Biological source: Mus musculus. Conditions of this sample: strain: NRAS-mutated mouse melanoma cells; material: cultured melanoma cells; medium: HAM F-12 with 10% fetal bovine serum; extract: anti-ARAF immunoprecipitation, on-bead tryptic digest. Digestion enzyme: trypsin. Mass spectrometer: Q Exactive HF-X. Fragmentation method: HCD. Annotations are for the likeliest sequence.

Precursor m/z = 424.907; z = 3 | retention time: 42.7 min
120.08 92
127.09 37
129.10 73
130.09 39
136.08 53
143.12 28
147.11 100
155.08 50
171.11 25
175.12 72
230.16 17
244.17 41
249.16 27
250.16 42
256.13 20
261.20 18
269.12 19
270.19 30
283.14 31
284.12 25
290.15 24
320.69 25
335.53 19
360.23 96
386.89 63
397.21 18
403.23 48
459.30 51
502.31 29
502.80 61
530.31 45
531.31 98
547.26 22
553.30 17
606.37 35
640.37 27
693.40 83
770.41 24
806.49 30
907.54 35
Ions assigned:
| m/z | ion |
|---|---|
| 175.12 | y1 +R |
| 360.23 | y3 +GK |
| 459.30 | y4 +V |
| 230.16 | y4^2 |
| 606.37 | y5 +F |
| 693.40 | y6 +S |
| 806.49 | y7 +L |
| 907.54 | y8 +T |
| 502.80 | y9^2 +P |
| 531.31 | y10^2 +G |
| 386.89 | y11^3 +P |
| 269.12 | b4 |
| 127.09 | int(GP-CO) |
| 155.08 | int(GP) |
| 256.13 | int(GPT) |
| 553.30 | int(PGPTLS) |
| 120.08 | imm(F) |
Candidates:
* GGPGPTLSFVGKR [secure, 99%]
PTMs: none
Theoretical neutral mass: 1271.6986 Da
Matched intensity: 52%
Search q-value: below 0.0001
Taxon: Mus musculus
Observed mass: 1271.699 Da